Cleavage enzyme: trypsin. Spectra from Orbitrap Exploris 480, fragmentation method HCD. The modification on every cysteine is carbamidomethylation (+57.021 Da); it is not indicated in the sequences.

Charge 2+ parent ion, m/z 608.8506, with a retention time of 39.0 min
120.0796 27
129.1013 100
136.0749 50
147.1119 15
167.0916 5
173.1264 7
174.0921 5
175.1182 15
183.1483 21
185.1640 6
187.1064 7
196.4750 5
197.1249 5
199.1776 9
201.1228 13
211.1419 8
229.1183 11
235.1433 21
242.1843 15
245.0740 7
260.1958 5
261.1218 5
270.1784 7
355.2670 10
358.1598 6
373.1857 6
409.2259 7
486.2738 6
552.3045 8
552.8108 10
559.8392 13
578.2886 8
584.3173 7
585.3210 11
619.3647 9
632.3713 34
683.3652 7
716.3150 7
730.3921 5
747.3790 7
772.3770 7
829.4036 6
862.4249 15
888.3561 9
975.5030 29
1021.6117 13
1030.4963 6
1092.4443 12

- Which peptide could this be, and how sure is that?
  * LKIDDPFQLK, 0.99

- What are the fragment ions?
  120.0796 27 imm F
129.1013 100 y(1)-H2O
136.0749 50 n/a
147.1119 15 y(1)
167.0916 5 n/a
173.1264 7 n/a
174.0921 5 n/a
175.1182 15 n/a
183.1483 21 n/a
185.1640 6 n/a
187.1064 7 n/a
196.4750 5 n/a
197.1249 5 n/a
199.1776 9 n/a
201.1228 13 n/a
211.1419 8 n/a
229.1183 11 n/a
235.1433 21 n/a
242.1843 15 b(2)
245.0740 7 n/a
260.1958 5 y(2)
261.1218 5 n/a
270.1784 7 n/a
355.2670 10 b(3)
358.1598 6 n/a
373.1857 6 int(PFQ)
409.2259 7 n/a
486.2738 6 n/a
552.3045 8 y(9) 2+
552.8108 10 y(9) 2+ isotope
559.8392 13 n/a
578.2886 8 n/a
584.3173 7 n/a
585.3210 11 b(5)
619.3647 9 n/a
632.3713 34 y(5)
683.3652 7 n/a
716.3150 7 n/a
730.3921 5 n/a
747.3790 7 n/a
772.3770 7 n/a
829.4036 6 n/a
862.4249 15 y(7)
888.3561 9 n/a
975.5030 29 y(8)
1021.6117 13 n/a
1030.4963 6 n/a
1092.4443 12 n/a